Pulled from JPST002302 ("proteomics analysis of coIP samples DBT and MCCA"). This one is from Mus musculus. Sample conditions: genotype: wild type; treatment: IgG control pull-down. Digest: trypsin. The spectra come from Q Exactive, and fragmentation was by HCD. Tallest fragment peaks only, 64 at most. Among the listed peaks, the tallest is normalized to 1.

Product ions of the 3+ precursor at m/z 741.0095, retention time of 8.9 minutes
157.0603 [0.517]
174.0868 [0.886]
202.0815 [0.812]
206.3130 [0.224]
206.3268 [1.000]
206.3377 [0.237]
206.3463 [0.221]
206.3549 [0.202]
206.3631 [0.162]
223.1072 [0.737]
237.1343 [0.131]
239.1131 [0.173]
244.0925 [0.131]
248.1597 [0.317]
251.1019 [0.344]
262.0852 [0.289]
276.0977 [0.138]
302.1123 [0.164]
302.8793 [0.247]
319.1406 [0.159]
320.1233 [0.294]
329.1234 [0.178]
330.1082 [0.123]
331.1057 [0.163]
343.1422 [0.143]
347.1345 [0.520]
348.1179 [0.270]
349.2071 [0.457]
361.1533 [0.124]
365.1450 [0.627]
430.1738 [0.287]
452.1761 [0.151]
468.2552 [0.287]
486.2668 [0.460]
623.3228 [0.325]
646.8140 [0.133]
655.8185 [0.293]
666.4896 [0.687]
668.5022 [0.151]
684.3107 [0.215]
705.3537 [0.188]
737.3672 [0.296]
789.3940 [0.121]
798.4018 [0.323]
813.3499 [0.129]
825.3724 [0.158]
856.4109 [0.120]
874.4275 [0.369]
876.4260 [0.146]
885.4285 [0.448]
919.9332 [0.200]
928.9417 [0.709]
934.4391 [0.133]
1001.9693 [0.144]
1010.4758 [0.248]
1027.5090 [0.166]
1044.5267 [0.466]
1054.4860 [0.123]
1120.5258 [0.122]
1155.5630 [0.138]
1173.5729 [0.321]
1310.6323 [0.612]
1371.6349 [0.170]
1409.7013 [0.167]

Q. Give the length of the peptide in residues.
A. 19 residues long.

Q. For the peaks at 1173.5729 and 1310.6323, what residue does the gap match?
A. The gap amounts to 137.0594; the matching residue is histidine (H) at residue mass 137.0589.

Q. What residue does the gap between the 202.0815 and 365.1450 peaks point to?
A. Gap: 163.0635 | Match: tyrosine (Y) | Residue mass: 163.0633

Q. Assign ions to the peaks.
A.
m/z 174.0868: a2
m/z 202.0815: b2
m/z 223.1072: int SY-CO
m/z 237.1343: int VH
m/z 239.1131: int HT
m/z 248.1597: y2
m/z 251.1019: int SY
m/z 262.0852: int SC(+71.04)
m/z 343.1422: int C(+71.04)SV-H2O
m/z 347.1345: b3-H2O
m/z 348.1179: b3-NH3
m/z 349.2071: y3
m/z 361.1533: int C(+71.04)SV
m/z 365.1450: b3
m/z 452.1761: b4
m/z 468.2552: y4-H2O
m/z 486.2668: y4
m/z 623.3228: y5
m/z 646.8140: y11-H2O++
m/z 655.8185: y11++
m/z 705.3537: y12++
m/z 737.3672: y6
m/z 789.3940: y14-H2O++
m/z 798.4018: y14++
m/z 856.4109: y7-H2O
m/z 874.4275: y7
m/z 876.4260: y15-H2O++
m/z 885.4285: y15++
m/z 919.9332: y16-H2O++
m/z 928.9417: y16++
m/z 1001.9693: y17-NH3++
m/z 1010.4758: y17++
m/z 1027.5090: y9-NH3
m/z 1044.5267: y9
m/z 1155.5630: y10-H2O
m/z 1173.5729: y10
m/z 1310.6323: y11
m/z 1409.7013: y12

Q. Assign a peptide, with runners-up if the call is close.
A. NSYSC(+71.04)SVVHEGLHNHHTTK - high

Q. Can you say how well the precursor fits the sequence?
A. Calculated m/z 741.0116 implies an error of -2.9 ppm.

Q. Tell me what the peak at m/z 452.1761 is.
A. That's b4 at m/z 452.1761, in other words the first 4 residues (NSYS), charge 1+.